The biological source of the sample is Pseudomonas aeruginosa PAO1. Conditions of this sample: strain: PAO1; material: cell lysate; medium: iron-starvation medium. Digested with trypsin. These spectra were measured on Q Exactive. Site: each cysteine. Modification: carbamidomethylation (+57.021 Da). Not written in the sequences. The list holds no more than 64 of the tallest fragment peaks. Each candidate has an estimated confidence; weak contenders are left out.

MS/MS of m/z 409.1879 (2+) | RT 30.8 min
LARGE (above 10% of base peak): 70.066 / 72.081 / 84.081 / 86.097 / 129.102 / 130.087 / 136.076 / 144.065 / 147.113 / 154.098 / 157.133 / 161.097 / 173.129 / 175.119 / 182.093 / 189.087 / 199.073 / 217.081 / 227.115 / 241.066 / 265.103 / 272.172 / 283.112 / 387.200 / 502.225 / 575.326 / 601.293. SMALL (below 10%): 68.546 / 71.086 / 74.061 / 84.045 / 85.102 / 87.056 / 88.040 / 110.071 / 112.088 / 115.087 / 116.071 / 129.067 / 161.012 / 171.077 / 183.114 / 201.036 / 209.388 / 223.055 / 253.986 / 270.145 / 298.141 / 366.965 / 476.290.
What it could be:
#1 DTVDDRP (prob. 99%)
Formula: C32H52N10O15
Monoisotopic mass: 816.3614 Da
Precursor mass error: -0.1 ppm
Explained intensity: 38%
Backbone bonds with an ion: 5 of 6
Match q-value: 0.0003
Taxon: Pseudomonas aeruginosa
Measured neutral mass: 816.361 Da
Order taken from the database: D1-T2
Fragment assignments:
  70.07 P immonium
  72.08 V immonium
  74.06 T immonium
  88.04 a1
  112.09 R-NH3 immonium
  116.07 y1
  189.09 a2
  199.07 b2-H2O
  217.08 b2
  272.17 y2
  298.14 b3-H2O
  387.20 y3
  502.23 y4
  601.29 y5